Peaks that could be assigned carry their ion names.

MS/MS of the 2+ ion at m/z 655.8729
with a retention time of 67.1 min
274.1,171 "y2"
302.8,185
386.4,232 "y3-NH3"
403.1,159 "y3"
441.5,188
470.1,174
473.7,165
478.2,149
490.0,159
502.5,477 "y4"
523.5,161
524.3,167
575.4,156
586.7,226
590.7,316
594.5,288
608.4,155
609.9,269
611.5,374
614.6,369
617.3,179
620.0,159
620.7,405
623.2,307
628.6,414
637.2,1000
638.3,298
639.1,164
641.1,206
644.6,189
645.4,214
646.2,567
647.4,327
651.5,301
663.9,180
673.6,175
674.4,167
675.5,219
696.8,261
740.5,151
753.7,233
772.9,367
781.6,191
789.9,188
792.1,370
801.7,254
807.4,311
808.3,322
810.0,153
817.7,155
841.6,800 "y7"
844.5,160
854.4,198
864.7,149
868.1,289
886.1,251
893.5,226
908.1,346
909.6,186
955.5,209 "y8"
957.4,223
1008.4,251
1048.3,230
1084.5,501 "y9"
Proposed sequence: ILENPEIVEVR - 0.99
Modifications: none
Calculated mass: 1309.7242 Da
Bond coverage: 6 of 10
Protein's organism: Eubacterium maltosivorans
Measured neutral mass: 1309.731 Da

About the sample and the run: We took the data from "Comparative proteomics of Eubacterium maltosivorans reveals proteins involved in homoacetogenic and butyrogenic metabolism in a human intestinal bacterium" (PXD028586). The sample was obtained from Eubacterium maltosivorans. The sample: material: cells; time: late exponential phase. The protein sample was treated with trypsin for digestion. Instrument: LTQ Orbitrap (fragmentation by CID). Expect fragment mass errors of up to 0.5 m/z.